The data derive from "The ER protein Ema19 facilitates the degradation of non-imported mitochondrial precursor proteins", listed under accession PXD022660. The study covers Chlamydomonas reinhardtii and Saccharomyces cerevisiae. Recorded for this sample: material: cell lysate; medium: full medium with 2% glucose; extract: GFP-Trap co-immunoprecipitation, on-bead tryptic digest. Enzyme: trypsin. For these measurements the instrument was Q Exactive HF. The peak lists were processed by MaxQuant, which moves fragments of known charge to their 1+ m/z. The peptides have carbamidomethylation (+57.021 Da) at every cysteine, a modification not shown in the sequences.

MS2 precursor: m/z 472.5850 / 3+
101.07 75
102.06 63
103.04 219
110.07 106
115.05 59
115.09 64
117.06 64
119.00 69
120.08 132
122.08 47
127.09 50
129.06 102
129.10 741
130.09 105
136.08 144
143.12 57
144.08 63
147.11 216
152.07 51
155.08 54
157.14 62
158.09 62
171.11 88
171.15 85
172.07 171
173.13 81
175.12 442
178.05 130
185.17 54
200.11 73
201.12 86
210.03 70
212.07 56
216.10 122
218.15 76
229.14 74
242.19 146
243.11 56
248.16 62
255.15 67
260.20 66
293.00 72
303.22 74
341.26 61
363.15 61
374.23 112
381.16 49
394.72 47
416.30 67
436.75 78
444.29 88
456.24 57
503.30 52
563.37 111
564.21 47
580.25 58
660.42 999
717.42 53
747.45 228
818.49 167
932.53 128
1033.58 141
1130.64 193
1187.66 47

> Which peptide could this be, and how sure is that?
NGGGPTNASPFIKR, probability 0.99

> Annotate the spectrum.
175.12,y1
303.22,y2
416.30,y3
563.37,y4
660.42,y5
747.45,y6
374.23,y6 2+
818.49,y7
932.53,y8
1033.58,y9
1130.64,y10
1187.66,y11
172.07,b2
158.09,y1-NH3
212.07,b3-NH3
580.25,b7-H2O
144.08,a2
115.05,GG internal
127.09,GP-CO internal
155.08,GP internal
216.10,TN internal
242.19,IK internal
120.08,immonium F

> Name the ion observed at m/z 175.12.
m/z 175.12 represents y1, namely the last residue (R), charge 1+.